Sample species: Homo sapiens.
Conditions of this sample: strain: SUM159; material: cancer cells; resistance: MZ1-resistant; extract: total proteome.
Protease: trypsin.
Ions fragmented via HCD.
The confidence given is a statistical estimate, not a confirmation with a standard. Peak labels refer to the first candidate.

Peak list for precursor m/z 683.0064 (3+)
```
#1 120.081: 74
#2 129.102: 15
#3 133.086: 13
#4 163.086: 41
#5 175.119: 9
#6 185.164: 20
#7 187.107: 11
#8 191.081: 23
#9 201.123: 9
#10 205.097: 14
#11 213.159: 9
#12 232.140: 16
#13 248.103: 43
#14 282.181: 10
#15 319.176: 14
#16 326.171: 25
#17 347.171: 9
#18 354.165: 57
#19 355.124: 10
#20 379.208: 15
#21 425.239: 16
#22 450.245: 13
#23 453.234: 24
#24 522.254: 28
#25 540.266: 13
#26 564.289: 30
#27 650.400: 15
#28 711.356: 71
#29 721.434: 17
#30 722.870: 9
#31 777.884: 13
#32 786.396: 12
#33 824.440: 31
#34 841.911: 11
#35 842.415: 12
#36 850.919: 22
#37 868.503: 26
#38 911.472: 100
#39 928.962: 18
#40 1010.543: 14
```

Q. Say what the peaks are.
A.
imm. F 120.08
y1-H2O 129.10
a1 163.09
b1 191.08
b2 248.10
a3 319.18
b3 347.17
y5 650.40
y6 721.43
y13-NH3 2+ 777.88
y13 2+ 786.40
y14-H2O 2+ 841.91
y14-H2O 2+ 13C 842.42
y14 2+ 850.92
y7 868.50
y16 2+ 928.96

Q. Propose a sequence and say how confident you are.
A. {"(+43.01)-FGVEQDVDM(+15.99)VFASFIRK": "85%"}

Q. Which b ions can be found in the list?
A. b1, b2 and b3.

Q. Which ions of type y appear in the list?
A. y5, y6, y7, y13, y14 and y16.

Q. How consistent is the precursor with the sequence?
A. theoretical_mz=683.0033; error=+4.5 ppm.